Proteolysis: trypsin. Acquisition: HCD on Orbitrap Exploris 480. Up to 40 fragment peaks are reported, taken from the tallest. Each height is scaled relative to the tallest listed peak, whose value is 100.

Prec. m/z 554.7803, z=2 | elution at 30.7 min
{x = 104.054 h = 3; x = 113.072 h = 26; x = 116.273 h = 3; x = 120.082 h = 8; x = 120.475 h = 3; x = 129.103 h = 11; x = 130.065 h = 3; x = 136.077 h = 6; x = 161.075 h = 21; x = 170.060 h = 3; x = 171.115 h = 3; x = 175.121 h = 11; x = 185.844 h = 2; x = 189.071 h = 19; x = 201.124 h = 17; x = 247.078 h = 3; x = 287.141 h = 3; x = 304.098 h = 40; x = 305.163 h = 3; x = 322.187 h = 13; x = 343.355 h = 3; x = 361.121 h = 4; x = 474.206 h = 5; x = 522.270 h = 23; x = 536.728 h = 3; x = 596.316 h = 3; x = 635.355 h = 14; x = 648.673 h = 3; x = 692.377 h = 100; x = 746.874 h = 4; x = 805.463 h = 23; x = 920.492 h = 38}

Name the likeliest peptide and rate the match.
- GMDIGLAEFR, probability 0.99

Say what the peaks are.
175.121 [y(1)], 322.187 [y(2)], 522.270 [y(4)], 635.355 [y(5)], 692.377 [y(6)], 805.463 [y(7)], 920.492 [y(8)], 189.071 [b(2)], 304.098 [b(3)], 474.206 [b(5)], 305.163 [y(2)-NH3], 161.075 [a(2)], 171.115 [internal IG], 247.078 [internal MD], 104.054 [imm. M], 120.082 [imm. F]